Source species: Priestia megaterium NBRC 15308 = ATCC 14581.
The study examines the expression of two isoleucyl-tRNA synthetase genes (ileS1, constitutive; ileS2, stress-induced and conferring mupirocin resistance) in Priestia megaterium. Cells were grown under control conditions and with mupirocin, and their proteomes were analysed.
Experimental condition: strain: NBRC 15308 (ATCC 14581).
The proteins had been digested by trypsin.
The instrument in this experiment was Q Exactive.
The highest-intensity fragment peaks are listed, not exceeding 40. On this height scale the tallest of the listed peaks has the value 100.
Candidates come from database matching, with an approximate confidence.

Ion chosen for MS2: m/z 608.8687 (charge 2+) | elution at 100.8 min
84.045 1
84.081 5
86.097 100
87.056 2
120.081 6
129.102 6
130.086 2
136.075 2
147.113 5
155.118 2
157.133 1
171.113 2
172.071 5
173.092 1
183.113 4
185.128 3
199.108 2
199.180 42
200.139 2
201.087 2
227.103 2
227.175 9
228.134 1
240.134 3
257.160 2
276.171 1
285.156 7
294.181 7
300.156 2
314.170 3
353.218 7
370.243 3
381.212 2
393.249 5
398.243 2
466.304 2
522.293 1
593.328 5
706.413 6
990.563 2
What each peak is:
imm E-H2O	84.045
imm K-NH3	84.081
imm L/I	86.097
imm N	87.056
imm F	120.081
y_1-H2O	129.102
y_1-NH3	130.086
y_1	147.113
internal IA-CO	157.133
internal LG	171.113
internal GN	172.071
internal AE-CO	173.092
internal IA	185.128
a_2	199.180
internal NI-CO	200.139
internal AE	201.087
b_2	227.175
internal NI	228.134
y_2-H2O	276.171
internal LGN	285.156
y_2	294.181
internal AEV	300.156
internal IAE	314.170
a_4	370.243
b_4-NH3	381.212
y_3	393.249
b_4	398.243
y_4	522.293
y_5	593.328
y_6	706.413
y_9	990.563
Candidates:
1. ILGNIIAEVFK (prob. 0.99)
Molecular formula: C58H97N13O15
Calculated mass: 1215.7227 Da
Precursor mass error: +0.1 ppm
Intensity explained: 91%
Bonds covered: 8 of 10
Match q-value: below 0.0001
From protein: DNA-directed RNA polymerase subunit beta' (rpoC, A0A0B6AHY8)
Position in protein: 619-629
Species: Priestia megaterium
Observed mass: 1215.723 Da
Stretches of unproven order: G3-N4